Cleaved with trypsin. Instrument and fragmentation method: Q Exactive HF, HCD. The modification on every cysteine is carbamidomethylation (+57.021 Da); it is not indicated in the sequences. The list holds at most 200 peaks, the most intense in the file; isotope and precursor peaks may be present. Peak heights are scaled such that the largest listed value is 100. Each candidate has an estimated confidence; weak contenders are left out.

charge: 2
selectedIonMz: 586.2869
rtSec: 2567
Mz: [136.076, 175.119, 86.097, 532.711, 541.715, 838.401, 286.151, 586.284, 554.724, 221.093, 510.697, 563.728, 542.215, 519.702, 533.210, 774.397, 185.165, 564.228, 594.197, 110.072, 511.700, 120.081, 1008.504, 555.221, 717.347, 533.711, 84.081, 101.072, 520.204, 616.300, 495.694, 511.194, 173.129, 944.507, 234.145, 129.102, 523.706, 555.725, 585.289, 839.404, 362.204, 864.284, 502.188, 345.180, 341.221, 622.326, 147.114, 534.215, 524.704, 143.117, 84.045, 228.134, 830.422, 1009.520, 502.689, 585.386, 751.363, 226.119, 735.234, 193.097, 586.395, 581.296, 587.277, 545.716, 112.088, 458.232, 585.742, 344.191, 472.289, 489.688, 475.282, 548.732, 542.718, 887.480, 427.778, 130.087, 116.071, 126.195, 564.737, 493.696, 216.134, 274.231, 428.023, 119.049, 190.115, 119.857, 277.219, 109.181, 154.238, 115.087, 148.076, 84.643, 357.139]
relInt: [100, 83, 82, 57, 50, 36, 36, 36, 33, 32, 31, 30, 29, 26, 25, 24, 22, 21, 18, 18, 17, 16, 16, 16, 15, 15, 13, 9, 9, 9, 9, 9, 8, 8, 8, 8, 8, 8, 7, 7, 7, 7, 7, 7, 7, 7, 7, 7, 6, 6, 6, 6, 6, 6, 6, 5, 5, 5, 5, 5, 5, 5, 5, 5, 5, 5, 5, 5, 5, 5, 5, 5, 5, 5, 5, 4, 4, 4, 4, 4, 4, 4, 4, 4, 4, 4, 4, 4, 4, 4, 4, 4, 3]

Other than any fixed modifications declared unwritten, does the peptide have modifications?
Yes, specifically oxidation on M6.

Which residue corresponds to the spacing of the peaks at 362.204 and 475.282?
A gap of 113.078 fits leucine or isoleucine (L/I), residue mass 113.084.

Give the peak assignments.
147.114 [y1 +K]; 234.145 [y2 +S]; 362.204 [y3 +Q]; 475.282 [y4 +I]; 622.326 [y5 +M(ox)]; 751.363 [y6 +E]; 838.401 [y7 +S]; 1008.504 [y9 +GL]; 221.093 [b2 +YG]; 129.102 [y1-18]; 130.087 [y1-17]; 216.134 [y2-18]; 344.191 [y3-18]; 345.180 [y3-17]; 774.397 [y7-64]; 887.480 [y8-64]; 944.507 [y9-64]; 193.097 [a2]; 586.284 [parent(2+)]; 84.045 [Imm-E-18]; 84.081 [Imm-K-17]; 86.097 [Imm-L/I]; 101.072 [Imm-Q]; 136.076 [Imm-Y]; 839.404 [y7 iso1]

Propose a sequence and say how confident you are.
1. YGLSEM(ox)IQSK [0.99]

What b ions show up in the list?
b2.

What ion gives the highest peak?
The peak at m/z 136.076 belongs to Imm-Y, i.e. the immonium ion of tyrosine.

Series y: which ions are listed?
y1, y2, y3, y4, y5, y6, y7 and y9.